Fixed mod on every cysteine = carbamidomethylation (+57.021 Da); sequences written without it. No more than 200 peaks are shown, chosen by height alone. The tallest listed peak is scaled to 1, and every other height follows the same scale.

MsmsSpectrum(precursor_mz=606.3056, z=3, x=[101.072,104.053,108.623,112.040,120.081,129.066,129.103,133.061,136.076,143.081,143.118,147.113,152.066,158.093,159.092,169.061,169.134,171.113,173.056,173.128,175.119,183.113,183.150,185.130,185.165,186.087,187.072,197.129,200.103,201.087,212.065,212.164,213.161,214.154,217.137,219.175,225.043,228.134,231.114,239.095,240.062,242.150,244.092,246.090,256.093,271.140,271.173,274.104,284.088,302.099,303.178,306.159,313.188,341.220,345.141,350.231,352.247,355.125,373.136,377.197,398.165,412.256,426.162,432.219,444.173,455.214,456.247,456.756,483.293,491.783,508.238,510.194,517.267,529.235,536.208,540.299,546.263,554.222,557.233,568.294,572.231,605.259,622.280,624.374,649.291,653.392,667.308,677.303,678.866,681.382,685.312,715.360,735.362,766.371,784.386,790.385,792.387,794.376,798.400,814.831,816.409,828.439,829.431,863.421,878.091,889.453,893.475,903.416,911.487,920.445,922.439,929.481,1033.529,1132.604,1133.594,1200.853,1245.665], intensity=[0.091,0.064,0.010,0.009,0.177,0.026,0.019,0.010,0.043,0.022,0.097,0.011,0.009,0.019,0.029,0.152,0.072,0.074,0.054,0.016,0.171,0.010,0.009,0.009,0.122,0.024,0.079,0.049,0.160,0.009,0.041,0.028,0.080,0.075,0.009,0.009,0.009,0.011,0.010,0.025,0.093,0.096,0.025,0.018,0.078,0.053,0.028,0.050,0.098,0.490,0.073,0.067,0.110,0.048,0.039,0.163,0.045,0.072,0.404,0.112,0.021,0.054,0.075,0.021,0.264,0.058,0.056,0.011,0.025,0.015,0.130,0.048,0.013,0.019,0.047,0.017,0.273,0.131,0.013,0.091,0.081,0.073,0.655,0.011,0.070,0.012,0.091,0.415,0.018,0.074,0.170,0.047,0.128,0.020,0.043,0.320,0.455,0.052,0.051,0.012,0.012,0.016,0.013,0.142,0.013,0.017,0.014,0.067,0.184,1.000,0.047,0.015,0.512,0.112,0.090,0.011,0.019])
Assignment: [+27.9949]-TGDAAQIVIGAGINMAMR, probability 0.70; else T[+27.9949]GDAAQIVIGAGINMAMR, probability 0.15
The fragments leave the site open.
Protein: Bifunctional ligase/repressor BirA (birA, P06709)
Species: Escherichia coli
Neutral mass: 1815.895 Da
Peak annotations (first sequence):
920.445	y9
622.280	y5
1033.529	y10
302.099	b3
792.387	y7
373.136	b4
444.173	b5
175.119	y1
685.312	b7
200.103	AQ internal
169.061	b2-H2O
863.421	y8
554.222	b6-H2O
508.238	y4
735.362	y6
185.165	IV-CO internal
377.197	y3
1132.604	y11
313.188	AQI internal
284.088	b3-H2O
143.118	IG-CO internal
242.150	QI internal
667.308	b7-H2O
101.072	Q immonium
572.231	b6
213.161	IV internal
187.072	b2
214.154	QI-CO internal
426.162	b5-H2O
171.113	IG internal
355.125	b4-H2O
903.416	y9-NH3
306.159	y2
104.053	M immonium
173.056	GD internal
412.256	AQIV internal
271.140	AAQ internal
274.104	a3
341.220	QIV internal
784.386	b8
345.141	a4
129.066	GA internal
244.092	GDA internal
186.087	GAG internal
143.081	AA internal
432.219	y8 2+
766.371	b8-H2O
158.093	y1-NH3
678.866	y13-NH3 2+
246.090	NM internal
517.267	y10 2+
228.134	IN internal

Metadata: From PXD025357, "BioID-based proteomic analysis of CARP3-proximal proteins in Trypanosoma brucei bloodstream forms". The sample is from Trypanosoma brucei. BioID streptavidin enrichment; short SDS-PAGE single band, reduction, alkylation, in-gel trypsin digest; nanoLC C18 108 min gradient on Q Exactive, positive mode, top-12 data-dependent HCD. Experimental condition: material: cells; time: bloodstream form. enzyme=trypsin. Data acquired on Q Exactive. Processing: isotope clusters collapsed and converted to charge 1; other peaks left as measured.